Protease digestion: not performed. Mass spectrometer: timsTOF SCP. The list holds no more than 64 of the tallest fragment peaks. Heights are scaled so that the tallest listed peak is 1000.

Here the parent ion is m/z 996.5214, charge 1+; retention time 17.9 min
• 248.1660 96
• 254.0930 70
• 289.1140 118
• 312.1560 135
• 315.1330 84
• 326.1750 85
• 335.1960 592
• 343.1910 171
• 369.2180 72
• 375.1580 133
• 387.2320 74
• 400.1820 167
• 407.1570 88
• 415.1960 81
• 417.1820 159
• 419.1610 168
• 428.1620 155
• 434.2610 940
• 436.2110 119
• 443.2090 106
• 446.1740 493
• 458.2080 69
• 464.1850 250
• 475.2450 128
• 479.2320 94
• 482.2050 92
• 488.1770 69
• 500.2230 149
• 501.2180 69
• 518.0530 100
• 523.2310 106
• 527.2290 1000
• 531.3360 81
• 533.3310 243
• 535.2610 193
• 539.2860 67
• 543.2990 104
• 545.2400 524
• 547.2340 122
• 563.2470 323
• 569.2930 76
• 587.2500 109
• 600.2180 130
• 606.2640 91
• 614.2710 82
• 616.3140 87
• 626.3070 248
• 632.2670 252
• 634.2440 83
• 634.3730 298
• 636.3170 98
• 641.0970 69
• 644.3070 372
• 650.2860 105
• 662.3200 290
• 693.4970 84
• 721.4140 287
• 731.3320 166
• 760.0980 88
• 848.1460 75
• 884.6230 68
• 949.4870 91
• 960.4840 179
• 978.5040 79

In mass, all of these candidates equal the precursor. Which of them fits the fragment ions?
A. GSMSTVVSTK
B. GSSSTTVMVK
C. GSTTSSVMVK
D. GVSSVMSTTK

GSMSTVVSTK, listed as A. Per candidate, the matched b and y ions number 9 for A, 0 for B, 0 for C and 1 for D.

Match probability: 0.99
Assignments:
248.1660 y2 +TK
335.1960 y3 +S
434.2610 y4 +V
533.3310 y5 +V
634.3730 y6 +T
721.4140 y7 +S
464.1850 b5
563.2470 b6 +V
662.3200 b7 +V
446.1740 b5-H2O
545.2400 b6-H2O
644.3070 b7-H2O
731.3320 b8-H2O
535.2610 a6
978.5040 p-H2O
407.1570 int(SMST)